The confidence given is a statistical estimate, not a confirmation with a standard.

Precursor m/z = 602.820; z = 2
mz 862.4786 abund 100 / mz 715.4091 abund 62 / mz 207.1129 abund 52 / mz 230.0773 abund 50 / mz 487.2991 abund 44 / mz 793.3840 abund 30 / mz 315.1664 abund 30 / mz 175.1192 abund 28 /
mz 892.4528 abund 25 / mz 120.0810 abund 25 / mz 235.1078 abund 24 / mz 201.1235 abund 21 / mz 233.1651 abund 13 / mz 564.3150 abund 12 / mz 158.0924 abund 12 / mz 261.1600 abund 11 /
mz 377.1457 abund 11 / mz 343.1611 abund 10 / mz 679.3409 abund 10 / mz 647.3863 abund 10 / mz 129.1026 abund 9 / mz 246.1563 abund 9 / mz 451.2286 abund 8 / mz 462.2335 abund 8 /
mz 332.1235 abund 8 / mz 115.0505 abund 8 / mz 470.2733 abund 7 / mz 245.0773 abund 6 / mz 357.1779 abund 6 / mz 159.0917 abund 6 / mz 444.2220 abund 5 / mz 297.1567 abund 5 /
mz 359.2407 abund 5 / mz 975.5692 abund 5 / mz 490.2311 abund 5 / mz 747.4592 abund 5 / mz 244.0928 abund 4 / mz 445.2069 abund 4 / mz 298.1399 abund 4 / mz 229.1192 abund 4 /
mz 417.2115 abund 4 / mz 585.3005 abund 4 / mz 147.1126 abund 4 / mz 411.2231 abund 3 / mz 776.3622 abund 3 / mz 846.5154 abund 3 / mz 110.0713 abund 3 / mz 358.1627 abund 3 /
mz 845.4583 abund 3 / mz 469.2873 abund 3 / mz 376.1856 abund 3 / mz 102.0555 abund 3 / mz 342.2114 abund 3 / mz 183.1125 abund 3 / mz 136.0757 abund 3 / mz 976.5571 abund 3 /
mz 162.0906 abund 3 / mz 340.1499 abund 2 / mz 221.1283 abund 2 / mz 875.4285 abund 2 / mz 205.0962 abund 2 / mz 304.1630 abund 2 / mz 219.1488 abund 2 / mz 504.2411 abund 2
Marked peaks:
175.1192 y(1) +R
246.1563 y(2) +A
359.2407 y(3) +L
487.2991 y(4) +Q
715.4091 y(6) +LD
862.4786 y(7) +F
975.5692 y(8) +I
115.0505 b(2) +GG
230.0773 b(3) +D
343.1611 b(4) +I
490.2311 b(5) +F
158.0924 y(1)-17
342.2114 y(3)-17
469.2873 y(4)-18
470.2733 y(4)-17
845.4583 y(7)-17
585.3005 b(6)-18
315.1664 a(4)
462.2335 a(5)
201.1235 int. DI-28
229.1192 int. DI
233.1651 int. IF-28
244.0928 int. DQ
261.1600 int. IF
357.1779 int. LDQ
376.1856 int. DIF
120.0810 imm(F)
Matches:
#1 GGDIFLDQLAR (0.99)
PTMs: none | Elemental formula: C53H85N15O17 | Explained intensity: 63% | Protein match: E3 ubiquitin-protein ligase HECTD1 (HECTD1, Q9ULT8) | Protein positions: 607-617

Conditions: Sample species: Homo sapiens. Experimental condition: strain: VCaP; material: prostate cancer cell line. Digestion enzyme: trypsin. Acquisition: HCD on Q Exactive Plus.